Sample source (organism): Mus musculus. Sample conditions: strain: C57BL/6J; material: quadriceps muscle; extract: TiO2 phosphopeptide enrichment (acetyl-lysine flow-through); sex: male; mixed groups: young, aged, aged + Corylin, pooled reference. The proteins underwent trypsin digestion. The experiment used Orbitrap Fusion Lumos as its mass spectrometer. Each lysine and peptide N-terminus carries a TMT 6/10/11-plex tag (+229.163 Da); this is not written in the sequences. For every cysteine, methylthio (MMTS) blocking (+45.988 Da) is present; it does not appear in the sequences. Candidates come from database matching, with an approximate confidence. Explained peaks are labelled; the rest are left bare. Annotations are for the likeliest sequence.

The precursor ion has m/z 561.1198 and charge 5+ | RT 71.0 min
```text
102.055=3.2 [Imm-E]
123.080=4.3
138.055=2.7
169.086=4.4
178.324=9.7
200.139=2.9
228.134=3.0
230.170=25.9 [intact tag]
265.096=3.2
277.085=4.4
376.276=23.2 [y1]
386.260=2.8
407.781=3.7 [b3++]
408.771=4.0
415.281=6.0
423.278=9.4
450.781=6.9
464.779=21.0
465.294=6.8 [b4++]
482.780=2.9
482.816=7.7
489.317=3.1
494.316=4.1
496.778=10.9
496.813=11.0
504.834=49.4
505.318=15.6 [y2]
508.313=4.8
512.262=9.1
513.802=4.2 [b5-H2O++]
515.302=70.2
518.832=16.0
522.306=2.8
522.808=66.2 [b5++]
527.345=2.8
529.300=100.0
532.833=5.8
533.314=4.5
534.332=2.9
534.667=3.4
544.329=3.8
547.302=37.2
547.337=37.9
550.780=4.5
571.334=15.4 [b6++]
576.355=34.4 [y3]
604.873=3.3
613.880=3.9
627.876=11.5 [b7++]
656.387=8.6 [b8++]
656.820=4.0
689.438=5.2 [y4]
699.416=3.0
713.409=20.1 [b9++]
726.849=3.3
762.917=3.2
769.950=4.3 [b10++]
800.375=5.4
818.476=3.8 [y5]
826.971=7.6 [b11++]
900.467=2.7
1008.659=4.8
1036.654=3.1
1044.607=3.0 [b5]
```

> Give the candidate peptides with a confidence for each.
LNKDDPIGNINLAM[Oxidation]EIAEK (prob. 0.99)